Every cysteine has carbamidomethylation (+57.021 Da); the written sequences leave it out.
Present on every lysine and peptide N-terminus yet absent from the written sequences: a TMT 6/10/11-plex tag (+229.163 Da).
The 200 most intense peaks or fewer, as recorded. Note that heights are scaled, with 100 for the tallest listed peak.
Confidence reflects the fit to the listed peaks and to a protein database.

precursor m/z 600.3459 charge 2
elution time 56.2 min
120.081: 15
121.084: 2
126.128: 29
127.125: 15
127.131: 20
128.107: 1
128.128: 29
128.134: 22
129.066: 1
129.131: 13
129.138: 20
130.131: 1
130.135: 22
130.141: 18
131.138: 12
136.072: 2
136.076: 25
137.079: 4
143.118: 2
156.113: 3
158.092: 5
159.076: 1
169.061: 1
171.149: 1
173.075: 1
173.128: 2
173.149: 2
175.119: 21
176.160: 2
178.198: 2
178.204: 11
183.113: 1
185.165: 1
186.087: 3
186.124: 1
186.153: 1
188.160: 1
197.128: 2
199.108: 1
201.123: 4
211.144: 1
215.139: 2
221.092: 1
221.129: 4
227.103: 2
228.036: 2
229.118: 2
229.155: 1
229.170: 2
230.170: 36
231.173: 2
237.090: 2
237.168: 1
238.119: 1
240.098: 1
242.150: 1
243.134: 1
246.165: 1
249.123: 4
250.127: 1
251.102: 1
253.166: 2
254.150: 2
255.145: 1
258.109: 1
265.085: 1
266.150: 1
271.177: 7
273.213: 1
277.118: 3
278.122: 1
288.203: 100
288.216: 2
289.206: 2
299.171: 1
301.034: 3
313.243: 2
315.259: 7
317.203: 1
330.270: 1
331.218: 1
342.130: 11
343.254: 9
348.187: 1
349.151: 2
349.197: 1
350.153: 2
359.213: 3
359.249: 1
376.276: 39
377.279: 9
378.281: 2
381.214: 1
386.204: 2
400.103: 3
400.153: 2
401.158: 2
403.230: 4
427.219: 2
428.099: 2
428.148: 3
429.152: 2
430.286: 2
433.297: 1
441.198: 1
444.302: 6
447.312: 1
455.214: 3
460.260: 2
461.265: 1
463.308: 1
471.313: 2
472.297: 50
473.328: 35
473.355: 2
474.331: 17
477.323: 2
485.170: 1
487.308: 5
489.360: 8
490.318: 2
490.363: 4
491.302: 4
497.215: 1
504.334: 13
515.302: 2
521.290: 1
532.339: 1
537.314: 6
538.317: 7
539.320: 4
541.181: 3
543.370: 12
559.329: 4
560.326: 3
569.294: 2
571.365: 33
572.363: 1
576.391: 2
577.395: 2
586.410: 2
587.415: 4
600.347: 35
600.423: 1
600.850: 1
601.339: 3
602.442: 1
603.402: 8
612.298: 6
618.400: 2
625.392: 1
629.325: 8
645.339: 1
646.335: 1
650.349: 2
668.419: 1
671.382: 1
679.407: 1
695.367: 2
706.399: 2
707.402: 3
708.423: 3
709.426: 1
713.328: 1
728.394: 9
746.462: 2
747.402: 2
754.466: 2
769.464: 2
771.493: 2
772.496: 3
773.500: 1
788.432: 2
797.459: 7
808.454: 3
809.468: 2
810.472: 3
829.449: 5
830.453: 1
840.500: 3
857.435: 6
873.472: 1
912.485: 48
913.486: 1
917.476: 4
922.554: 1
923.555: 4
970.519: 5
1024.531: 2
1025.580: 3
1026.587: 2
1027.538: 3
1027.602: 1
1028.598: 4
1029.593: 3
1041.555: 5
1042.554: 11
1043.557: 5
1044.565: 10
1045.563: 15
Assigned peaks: tag reporter = 126.128, tag reporter = 127.125, tag reporter = 127.131, tag reporter = 128.128, tag reporter = 128.134, tag reporter = 129.131, tag reporter = 129.138, tag reporter = 130.131, tag reporter = 130.135, tag reporter = 130.141, tag reporter = 131.138, y1-NH3 = 158.092, y1 = 175.119, VP internal = 197.128, PE-CO internal = 199.108, EV-CO internal = 201.123, PE internal = 227.103, EV internal = 229.118, cleaved tag = 230.170, cleaved tag M+1 = 231.173, y2-NH3 = 271.177, y2 = 288.203, y2 M+1 = 289.206, a1 = 315.259, PED internal = 342.130, b1 = 343.254, y3-NH3 = 386.204, y3 = 403.230, VPED internal = 441.198, a2 = 444.302, EVPE internal = 455.214, b2 = 472.297, a3 = 543.370, b3 = 571.365, b3 M+1 = 572.363, p++ = 600.347, p++ M+1 = 600.850, y5-NH3 = 612.298, y5 = 629.325, b4 = 668.419, y6 = 728.394, a5 = 769.464, b5 = 797.459, y7 = 857.435, b6 = 912.485, b6 M+1 = 913.486, b7 = 1025.580, b7 M+1 = 1026.587
Candidate peptides:
1) LEVPEDLR - 0.90
2) LEVPEDIR - 0.10
These differ only by I and L, which have the same mass.
Chemical formula: C50[13C]4H91N12[15N]O17
Calculated monoisotopic mass: 1198.6760 Da
Explained intensity: 57%
Order taken from the database: none

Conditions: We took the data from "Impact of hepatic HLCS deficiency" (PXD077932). Sample: Mus musculus. Recorded for this sample: run type: fraction series; material: liver; genotype: Hlcs floxed; time: 24 h fasted; tmt mix: eGFP-injected control and iCre-injected Hlcs liver knockout; fraction: 17. The digest was prepared with trypsin. Instrument: Orbitrap Fusion Lumos; fragmentation: HCD.